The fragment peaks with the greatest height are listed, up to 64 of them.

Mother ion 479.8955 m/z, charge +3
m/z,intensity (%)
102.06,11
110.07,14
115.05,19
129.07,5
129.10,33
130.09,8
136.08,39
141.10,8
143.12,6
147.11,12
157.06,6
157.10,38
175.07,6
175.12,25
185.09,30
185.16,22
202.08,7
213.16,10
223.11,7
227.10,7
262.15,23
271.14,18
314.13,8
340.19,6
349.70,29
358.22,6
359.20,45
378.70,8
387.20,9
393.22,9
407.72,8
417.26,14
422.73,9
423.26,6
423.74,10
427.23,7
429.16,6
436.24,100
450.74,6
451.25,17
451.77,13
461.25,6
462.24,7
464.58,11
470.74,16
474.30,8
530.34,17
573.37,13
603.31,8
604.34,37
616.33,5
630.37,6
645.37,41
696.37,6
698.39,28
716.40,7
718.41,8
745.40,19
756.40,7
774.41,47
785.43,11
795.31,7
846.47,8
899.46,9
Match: GGSSSYNSPK(+114.04)PSR, probability 99%
Modifications: a diglycine remnant of ubiquitin on K10
Mass error: +0.2 ppm
Share of listed intensity explained: 25%
Bond coverage: 8 of 12
Precursor neutral mass: 1436.665 Da
Stretches of unproven order: S4-Y6, P9-K10
Interpreted peaks:
- 115.05: b2
- 136.08: imm(Y)
- 175.12: y1
- 202.08: b3
- 262.15: y2
- 349.70: y5++
- 359.20: y3
- 393.22: y6++
- 427.23: int(SPK(+114.04))
- 698.39: y5
- 785.43: y6
- 899.46: y7

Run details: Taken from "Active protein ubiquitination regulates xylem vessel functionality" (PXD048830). Sample origin: Arabidopsis thaliana. The sample: material: seedling; treatment: dexamethasone (DEX); dose: 10 uM; time: 6 h; medium: Murashige and Skoog medium; extract: ubiquitin remnant (K-ε-GG) peptide immunoprecipitation. enzyme=trypsin. How were the spectra acquired? On Q Exactive Plus, using HCD.